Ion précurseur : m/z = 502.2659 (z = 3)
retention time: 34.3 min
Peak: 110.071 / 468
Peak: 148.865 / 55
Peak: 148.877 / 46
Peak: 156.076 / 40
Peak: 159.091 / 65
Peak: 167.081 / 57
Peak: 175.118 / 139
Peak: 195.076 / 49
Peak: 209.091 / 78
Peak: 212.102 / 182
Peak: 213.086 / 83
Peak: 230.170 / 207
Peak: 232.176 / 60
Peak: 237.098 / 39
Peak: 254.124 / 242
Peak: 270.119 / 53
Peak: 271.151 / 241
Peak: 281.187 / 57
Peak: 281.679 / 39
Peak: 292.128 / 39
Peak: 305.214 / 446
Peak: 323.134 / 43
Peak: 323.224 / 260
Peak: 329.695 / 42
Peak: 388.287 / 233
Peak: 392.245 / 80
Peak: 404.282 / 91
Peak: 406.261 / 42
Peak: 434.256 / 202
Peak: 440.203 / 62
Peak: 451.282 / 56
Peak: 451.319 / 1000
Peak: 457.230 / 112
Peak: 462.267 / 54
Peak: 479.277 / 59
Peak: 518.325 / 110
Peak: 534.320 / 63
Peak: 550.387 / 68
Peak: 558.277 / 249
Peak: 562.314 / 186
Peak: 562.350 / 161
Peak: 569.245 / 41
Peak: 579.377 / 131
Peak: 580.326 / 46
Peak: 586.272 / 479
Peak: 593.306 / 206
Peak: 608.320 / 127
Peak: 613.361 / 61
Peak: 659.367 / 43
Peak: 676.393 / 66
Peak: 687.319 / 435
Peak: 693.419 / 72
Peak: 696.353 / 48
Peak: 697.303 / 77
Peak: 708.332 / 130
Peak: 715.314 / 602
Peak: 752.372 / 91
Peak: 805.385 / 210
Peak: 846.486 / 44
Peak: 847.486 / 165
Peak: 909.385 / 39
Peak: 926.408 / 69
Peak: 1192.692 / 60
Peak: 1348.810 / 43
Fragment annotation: 451.319 [y1 +K[+304.2071]] | 579.377 [y2 +Q] | 693.419 [y3 +N] | 271.151 [b2 +NR] | 457.230 [b3 +W] | 586.272 [b4 +E] | 715.314 [b5 +E] | 926.408 [b7 +PN] | 562.350 [y2-NH3] | 281.679 [y2-NH3²⁺] | 676.393 [y3-NH3] | 254.124 [b2-NH3] | 440.203 [b3-NH3] | 569.245 [b4-NH3] | 697.303 [b5-H2O] | 909.385 [b7-NH3] | 558.277 [a4] | 687.319 [a5] | 159.091 [imm W] | 305.214 [tag ion]
Sequences that fit: {"NRWEEPNQK[+304.2071]": "very strong"}
Monoisotopic mass: 1503.7755 Da
Error: +0.3 ppm
Intensity explained: 51%
Bond coverage: 7 of 8
Protein match: Complement C3 (C3, Q2UVX4)
Protein positions: 1217-1225
Organism: Bos taurus

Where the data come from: The sample originates from Mus musculus. Sample conditions: material: chondrocytes; extract: total protein (unenriched); fraction: 12. Enzyme: trypsin. Mass spectrometer: Orbitrap Fusion Lumos.